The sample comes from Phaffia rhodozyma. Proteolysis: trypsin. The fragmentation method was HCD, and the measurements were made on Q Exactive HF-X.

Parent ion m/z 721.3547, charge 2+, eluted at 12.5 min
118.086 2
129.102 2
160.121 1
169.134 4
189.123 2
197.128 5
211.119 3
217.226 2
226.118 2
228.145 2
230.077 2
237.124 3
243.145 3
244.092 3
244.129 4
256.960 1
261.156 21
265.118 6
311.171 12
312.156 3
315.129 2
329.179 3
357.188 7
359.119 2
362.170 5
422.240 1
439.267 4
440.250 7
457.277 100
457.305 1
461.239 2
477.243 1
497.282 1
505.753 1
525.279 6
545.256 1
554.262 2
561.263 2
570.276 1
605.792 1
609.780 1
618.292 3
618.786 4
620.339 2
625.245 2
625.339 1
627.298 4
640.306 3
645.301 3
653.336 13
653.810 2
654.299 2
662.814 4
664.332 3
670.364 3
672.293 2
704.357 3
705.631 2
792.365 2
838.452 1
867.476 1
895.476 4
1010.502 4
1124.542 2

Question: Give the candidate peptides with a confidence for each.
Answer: AREPAQK[GG]DNEAV (99%)

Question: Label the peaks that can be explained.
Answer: y1 at 118.086, y2 at 189.123, b2-NH3 at 211.119, b2 at 228.145, internal-NEA at 315.129, b3 at 357.188, internal-DNE at 359.119, a5 at 497.282, b8 2+ at 505.753, b5 at 525.279, b9-NH3 2+ at 554.262, b10-H2O 2+ at 618.292, b10-NH3 2+ at 618.786, a6 at 625.339, b10 2+ at 627.298, b6 at 653.336, b11-H2O 2+ at 653.810, b11-NH3 2+ at 654.299, b11 2+ at 662.814, a7 at 867.476, b7 at 895.476, b8 at 1010.502, b9 at 1124.542

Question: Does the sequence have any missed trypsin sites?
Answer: Cleavage did not occur after R2; the total is 1.